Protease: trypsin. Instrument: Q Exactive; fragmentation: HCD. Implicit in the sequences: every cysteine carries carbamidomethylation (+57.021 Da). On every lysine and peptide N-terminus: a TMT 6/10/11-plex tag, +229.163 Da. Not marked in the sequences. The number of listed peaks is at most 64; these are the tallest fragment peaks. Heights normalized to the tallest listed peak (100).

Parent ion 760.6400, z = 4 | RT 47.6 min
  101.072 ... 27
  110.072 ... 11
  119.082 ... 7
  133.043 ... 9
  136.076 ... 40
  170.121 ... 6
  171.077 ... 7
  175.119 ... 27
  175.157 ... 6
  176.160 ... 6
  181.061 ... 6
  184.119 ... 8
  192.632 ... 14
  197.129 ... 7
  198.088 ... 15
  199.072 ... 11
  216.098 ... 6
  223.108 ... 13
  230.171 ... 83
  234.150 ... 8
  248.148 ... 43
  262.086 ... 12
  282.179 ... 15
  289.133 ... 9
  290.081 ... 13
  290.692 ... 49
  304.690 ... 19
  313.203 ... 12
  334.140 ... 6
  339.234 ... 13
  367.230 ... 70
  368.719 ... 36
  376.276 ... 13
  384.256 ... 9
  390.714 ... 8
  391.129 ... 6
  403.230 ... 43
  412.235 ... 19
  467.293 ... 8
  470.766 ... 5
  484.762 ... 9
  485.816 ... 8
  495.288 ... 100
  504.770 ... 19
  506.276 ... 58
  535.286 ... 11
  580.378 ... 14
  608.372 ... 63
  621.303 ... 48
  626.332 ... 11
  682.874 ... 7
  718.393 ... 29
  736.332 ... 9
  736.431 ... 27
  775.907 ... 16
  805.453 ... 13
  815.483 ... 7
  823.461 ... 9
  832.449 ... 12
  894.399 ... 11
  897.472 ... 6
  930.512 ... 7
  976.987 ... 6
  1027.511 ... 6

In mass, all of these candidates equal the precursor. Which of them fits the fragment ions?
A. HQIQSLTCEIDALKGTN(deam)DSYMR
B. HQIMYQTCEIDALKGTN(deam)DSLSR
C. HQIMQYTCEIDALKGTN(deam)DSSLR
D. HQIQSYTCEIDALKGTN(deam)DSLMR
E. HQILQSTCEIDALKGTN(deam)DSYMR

Choice D (HQIQSYTCEIDALKGTN(deam)DSLMR). Tally of matched b and y ions: 12 for A, 7 for B, 7 for C, 22 for D and 8 for E.

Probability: 0.99
Fragment matches: y1 175.119, y4 506.276, y5 621.303, y6 736.332, y8 894.399, y9++ 626.332, y10++ 682.874, y11++ 718.393, y12++ 775.907, y13++ 832.449, y15++ 976.987, y16++ 1027.511, b1 367.230, b1++ 184.119, b2 495.288, b2++ 248.148, b3 608.372, b3++ 304.690, b4 736.431, b4++ 368.719, b5 823.461, b5++ 412.235, y2-NH3 289.133, b5-H2O 805.453, b5-H2O++ 403.230, b6-H2O++ 484.762, b7-H2O++ 535.286, a1 339.234, a2 467.293, a3 580.378, QS-H2O internal 198.088, QS internal 216.098, TC internal 262.086, CE internal 290.081, TCE internal 391.129, Imm-Q 101.072, Imm-H 110.072, Imm-C(cam) 133.043, Imm-Y 136.076, cleaved tag 230.171